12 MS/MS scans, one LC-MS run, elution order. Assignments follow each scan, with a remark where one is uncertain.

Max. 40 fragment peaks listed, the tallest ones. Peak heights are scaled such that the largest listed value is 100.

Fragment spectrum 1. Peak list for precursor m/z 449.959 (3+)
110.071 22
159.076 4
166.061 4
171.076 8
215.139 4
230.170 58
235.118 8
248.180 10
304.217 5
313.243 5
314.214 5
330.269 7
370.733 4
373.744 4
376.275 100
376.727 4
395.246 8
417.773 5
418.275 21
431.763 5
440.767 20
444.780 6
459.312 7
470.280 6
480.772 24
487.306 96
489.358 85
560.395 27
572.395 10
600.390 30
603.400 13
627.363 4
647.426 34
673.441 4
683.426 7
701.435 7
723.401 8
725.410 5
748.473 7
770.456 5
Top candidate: K(tmt)ELTSALK(tmt)
Estimated confidence: toss-up
Also possible: (tmt)-KELTSALK(tmt) (long shot)
Fragment annotation, taking the likeliest candidate: 159.076 int SA | 215.139 int LT | 230.170 tag ion | 330.269 a1 | 376.275 y1 | 459.312 a2 | 470.280 b2-NH3 | 487.306 b2 | 489.358 y2 | 560.395 y3 | 572.395 a3 | 600.390 b3 | 647.426 y4 | 673.441 a4 | 683.426 b4-H2O | 701.435 b4 | 748.473 y5 | 770.456 b5-H2O

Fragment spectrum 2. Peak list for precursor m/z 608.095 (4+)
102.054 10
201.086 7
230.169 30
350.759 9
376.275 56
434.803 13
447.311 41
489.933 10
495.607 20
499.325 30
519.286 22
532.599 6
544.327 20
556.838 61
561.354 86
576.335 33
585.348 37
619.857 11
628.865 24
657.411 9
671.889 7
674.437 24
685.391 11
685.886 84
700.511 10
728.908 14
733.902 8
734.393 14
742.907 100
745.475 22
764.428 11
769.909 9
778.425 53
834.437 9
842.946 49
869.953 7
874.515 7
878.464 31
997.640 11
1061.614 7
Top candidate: (tmt)-K(tmt)LPAEN(deam)GSNNAEALNAK(tmt)
Estimated confidence: near certain
Also possible: -
Modifications: a TMT 6/10/11-plex tag on the N-terminus, a TMT 6/10/11-plex tag on K1, deamidation on N6 and a TMT 6/10/11-plex tag on K17
Fragment annotation: 102.054 imm(E) | 201.086 int AE | 230.169 tag ion | 350.759 b2++ | 376.275 y1 | 434.803 b4++ | 447.311 y2 | 499.325 b5++ | 544.327 y3-NH3 | 556.838 b6++ | 561.354 y3 | 585.348 b7++ | 619.857 b8-H2O++ | 628.865 b8++ | 657.411 y4-NH3 | 674.437 y4 | 685.886 b9++ | 700.511 b2 | 733.902 b10-H2O++ | 734.393 b10-NH3++ | 742.907 b10++ | 745.475 y5 | 769.909 b11-NH3++ | 778.425 b11++ | 834.437 b12-NH3++ | 842.946 b12++ | 869.953 b13-NH3++ | 874.515 y6 | 878.464 b13++ | 997.640 b5

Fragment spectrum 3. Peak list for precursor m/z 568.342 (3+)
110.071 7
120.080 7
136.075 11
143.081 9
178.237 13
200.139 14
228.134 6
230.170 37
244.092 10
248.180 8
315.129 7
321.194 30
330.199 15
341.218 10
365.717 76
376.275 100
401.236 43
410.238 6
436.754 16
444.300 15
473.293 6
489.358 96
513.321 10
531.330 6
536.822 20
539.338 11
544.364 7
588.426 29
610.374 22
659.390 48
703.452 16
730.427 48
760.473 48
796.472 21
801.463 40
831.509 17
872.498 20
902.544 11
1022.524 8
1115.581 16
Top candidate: (tmt)-TISQAAAAGDVIK(tmt)
Estimated confidence: near certain
Also possible: -
Modifications: a TMT 6/10/11-plex tag on the N-terminus and a TMT 6/10/11-plex tag on K13
Fragment annotation: 143.081 int AA | 230.170 tag ion | 244.092 int AGD | 315.129 int AAGD | 376.275 y1 | 444.300 b2 | 489.358 y2 | 513.321 b3-H2O | 531.330 b3 | 588.426 y3 | 659.390 b4 | 703.452 y4 | 730.427 b5 | 760.473 y5 | 801.463 b6 | 831.509 y6 | 872.498 b7 | 902.544 y7 | 1115.581 b10

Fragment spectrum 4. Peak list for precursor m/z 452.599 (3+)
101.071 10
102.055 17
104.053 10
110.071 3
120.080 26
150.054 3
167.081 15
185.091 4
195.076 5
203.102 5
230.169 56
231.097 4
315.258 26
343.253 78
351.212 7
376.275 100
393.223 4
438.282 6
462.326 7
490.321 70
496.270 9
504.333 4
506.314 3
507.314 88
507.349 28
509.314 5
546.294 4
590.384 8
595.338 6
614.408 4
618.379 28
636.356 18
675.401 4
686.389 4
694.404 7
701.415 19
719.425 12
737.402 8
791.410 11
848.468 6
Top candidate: (tmt)-IFQTEMK(tmt) with an M+1 precursor
Estimated confidence: near certain
Also possible: -
Modifications: a TMT 6/10/11-plex tag on the N-terminus and a TMT 6/10/11-plex tag on K7
Fragment annotation: 101.071 imm(Q) | 102.055 imm(E) | 104.053 imm(M) | 120.080 imm(F) | 203.102 int TE-CO | 230.169 tag ion | 231.097 int TE | 315.258 a1 | 343.253 b1 | 376.275 y1 | 462.326 a2 | 490.321 b2 | 507.314 y2 | 590.384 a3 | 618.379 b3 | 636.356 y3 | 701.415 b4-H2O | 719.425 b4 | 737.402 y4 | 848.468 b5

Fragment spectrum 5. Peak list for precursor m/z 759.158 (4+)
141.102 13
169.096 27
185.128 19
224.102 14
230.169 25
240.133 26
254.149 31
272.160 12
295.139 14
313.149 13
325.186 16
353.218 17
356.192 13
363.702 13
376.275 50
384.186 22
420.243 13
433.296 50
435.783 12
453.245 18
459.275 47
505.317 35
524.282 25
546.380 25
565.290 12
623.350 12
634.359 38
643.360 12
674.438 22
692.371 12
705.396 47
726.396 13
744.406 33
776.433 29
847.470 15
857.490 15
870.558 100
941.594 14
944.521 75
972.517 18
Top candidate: LASVPAGGAVAVSAAPGSAAPAAGSTPAAAEEK(tmt)
Estimated confidence: very likely
Also possible: -
Modifications: a TMT 6/10/11-plex tag on K33
Fragment annotation: 185.128 b2 | 230.169 tag ion | 240.133 int AAP | 254.149 b3-H2O | 272.160 b3 | 313.149 int APGS | 325.186 int VPAG | 353.218 b4-H2O | 376.275 y1 | 384.186 int PGSAA | 453.245 int PAGGAV | 505.317 y2 | 634.359 y3 | 705.396 y4 | 776.433 y5 | 847.470 y6 | 944.521 y7

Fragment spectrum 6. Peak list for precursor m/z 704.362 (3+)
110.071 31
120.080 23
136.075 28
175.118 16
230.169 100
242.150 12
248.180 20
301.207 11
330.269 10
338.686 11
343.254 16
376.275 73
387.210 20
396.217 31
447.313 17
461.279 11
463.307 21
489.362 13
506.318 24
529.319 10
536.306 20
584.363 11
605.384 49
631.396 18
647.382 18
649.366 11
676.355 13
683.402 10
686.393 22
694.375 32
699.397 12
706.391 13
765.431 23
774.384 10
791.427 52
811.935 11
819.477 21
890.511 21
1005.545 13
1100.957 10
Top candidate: (tmt)-YLVVN(deam)ADEGEPGTC(cam)K(tmt)
Estimated confidence: very likely
Also possible: -
Modifications: a TMT 6/10/11-plex tag on the N-terminus, deamidation on N5, carbamidomethylation on C14 and a TMT 6/10/11-plex tag on K15
Fragment annotation: 136.075 imm(Y) | 230.169 tag ion | 338.686 y4-H2O++ | 376.275 y1 | 387.210 y5-H2O++ | 396.217 y5++ | 506.318 b2 | 536.306 y2 | 605.384 b3 | 694.375 y4 | 791.427 y5 | 819.477 b5 | 890.511 b6 | 1005.545 b7

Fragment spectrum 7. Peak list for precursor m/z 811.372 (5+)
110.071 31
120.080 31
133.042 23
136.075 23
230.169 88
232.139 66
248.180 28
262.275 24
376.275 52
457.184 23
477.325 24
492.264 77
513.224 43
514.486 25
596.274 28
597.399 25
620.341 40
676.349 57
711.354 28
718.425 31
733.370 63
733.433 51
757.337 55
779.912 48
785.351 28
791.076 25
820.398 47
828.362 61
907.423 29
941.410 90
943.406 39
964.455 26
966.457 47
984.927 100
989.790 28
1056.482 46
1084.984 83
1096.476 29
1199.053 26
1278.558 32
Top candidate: (tmt)-DFPSGSSGSSASTVC(cam)NISISPESPDHYLADHC(cam)IDGR with an M+1 precursor
Estimated confidence: very likely
Also possible: -
Modifications: a TMT 6/10/11-plex tag on the N-terminus, carbamidomethylation on C15 and carbamidomethylation on C32
Fragment annotation: 110.071 imm(H) | 120.080 imm(F) | 133.042 imm(C(cam)) | 136.075 imm(Y) | 230.169 tag ion | 232.139 y2 | 492.264 b2 | 676.349 b4 | 733.370 b5 | 757.337 y6 | 820.398 b6 | 828.362 y14++ | 941.410 y16++ | 943.406 y8 | 964.455 b8 | 984.927 y17++ | 1056.482 y9 | 1084.984 y19++ | 1278.558 y22++

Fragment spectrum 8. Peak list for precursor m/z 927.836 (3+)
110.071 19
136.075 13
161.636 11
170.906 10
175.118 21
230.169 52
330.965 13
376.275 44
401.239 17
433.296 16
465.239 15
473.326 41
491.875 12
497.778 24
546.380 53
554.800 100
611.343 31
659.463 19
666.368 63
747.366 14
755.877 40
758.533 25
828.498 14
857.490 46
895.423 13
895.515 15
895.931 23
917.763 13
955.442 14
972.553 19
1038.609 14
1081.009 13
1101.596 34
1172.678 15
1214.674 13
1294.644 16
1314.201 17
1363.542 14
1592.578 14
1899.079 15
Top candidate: (tmt)-NGLLTEHNIC(cam)EVN(deam)GQNVIGLK(tmt)
Estimated confidence: toss-up
Also possible: (tmt)-NGLLTEHNIC(cam)EVNGQN(deam)VIGLK(tmt) (long shot)
Fragment annotation, taking the likeliest candidate: 110.071 imm(H) | 230.169 tag ion | 376.275 y1 | 497.778 b7++ | 546.380 y3 | 554.800 b8++ | 611.343 b9++ | 659.463 y4 | 747.366 b11-NH3++ | 755.877 b11++ | 758.533 y5 | 857.490 b6 | 1172.678 y9

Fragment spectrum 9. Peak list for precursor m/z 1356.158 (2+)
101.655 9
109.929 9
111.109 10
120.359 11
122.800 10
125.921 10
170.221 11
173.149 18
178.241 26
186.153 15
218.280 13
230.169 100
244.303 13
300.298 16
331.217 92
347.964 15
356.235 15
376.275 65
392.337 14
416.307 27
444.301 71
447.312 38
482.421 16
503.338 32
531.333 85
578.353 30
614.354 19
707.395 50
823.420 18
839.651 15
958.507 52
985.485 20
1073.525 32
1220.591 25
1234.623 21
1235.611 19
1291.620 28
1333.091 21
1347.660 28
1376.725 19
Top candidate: (tmt)-TLSPSQDEFWAFSYDEMAK(tmt) with an M+1 precursor
Estimated confidence: near certain
Also possible: -
Modifications: a TMT 6/10/11-plex tag on the N-terminus and a TMT 6/10/11-plex tag on K19
Fragment annotation: 230.169 tag ion | 331.217 b1 | 376.275 y1 | 416.307 a2 | 444.301 b2 | 447.312 y2 | 503.338 a3 | 531.333 b3 | 578.353 y3 | 707.395 y4 | 958.507 b7 | 985.485 y6 | 1234.623 b9

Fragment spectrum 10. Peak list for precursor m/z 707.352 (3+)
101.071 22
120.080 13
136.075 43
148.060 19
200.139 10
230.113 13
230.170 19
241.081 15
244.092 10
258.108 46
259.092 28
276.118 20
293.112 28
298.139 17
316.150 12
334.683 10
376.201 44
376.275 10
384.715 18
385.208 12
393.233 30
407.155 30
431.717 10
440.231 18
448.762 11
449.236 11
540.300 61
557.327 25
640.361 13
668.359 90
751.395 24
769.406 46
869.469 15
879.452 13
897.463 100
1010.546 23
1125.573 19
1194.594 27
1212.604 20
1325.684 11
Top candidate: (tmt)-YFQTQIN(deam)SLYENIQE
Estimated confidence: near certain
Also possible: -
Modifications: a TMT 6/10/11-plex tag on the N-terminus and deamidation on N7
Fragment annotation: 101.071 imm(Q) | 120.080 imm(F) | 136.075 imm(Y) | 148.060 y1 | 230.113 int QT | 230.170 tag ion | 244.092 int EN | 258.108 y2-H2O | 259.092 y2-NH3 | 276.118 y2 | 293.112 int YE | 298.139 int IN(deam)S-H2O | 316.150 int IN(deam)S | 393.233 b1 | 407.155 int YEN | 540.300 b2 | 640.361 a3 | 668.359 b3 | 751.395 b4-H2O | 769.406 b4 | 869.469 a5 | 879.452 b5-H2O | 897.463 b5 | 1010.546 b6 | 1125.573 b7 | 1194.594 b8-H2O | 1212.604 b8 | 1325.684 b9

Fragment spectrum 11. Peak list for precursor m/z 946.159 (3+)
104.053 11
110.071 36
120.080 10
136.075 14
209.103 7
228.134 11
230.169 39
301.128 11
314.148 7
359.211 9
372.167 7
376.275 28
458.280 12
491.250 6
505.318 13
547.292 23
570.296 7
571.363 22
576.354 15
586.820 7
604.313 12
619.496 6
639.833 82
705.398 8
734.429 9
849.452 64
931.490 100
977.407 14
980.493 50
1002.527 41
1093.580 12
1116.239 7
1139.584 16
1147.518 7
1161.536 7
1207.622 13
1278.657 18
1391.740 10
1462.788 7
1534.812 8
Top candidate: (tmt)-EVIYDMLNALAAYHAPEEAEK(tmt) with an M+1 precursor
Estimated confidence: near certain
Also possible: -
Modifications: a TMT 6/10/11-plex tag on the N-terminus and a TMT 6/10/11-plex tag on K21
Fragment annotation: 104.053 imm(M) | 110.071 imm(H) | 136.075 imm(Y) | 209.103 int HA | 228.134 int LN | 230.169 tag ion | 301.128 int YH | 359.211 b1 | 372.167 int AYH | 376.275 y1 | 458.280 b2 | 491.250 int VIYD | 505.318 y2 | 570.296 y8++ | 571.363 b3 | 576.354 y3 | 705.398 y4 | 734.429 b4 | 849.452 b5 | 931.490 y6 | 980.493 b6 | 1002.527 y7 | 1093.580 b7 | 1139.584 y8 | 1207.622 b8 | 1278.657 b9 | 1391.740 b10 | 1462.788 b11

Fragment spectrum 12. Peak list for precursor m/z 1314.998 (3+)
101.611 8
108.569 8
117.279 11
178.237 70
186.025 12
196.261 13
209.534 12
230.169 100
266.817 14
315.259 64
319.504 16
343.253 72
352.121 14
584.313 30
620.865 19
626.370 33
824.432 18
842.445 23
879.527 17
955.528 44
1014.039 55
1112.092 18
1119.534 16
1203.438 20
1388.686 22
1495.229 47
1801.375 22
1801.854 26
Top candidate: (tmt)-LPADESLPDC(cam)VFVEDVAVVC(cam)EETALITRPGAPSR with an M+1 precursor
Estimated confidence: long shot
Also possible: -
Fragment annotation: 230.169 tag ion | 315.259 a1 | 343.253 b1 | 584.313 y6 | 626.370 b4 | 824.432 b6-H2O | 842.445 b6 | 955.528 b7

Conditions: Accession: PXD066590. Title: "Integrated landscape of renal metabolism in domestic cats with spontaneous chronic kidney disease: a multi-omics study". Species of origin: Felis catus. The sample: material: kidney cortex. Cleavage enzyme: trypsin. Tandem mass spectra were obtained on Orbitrap Fusion Lumos.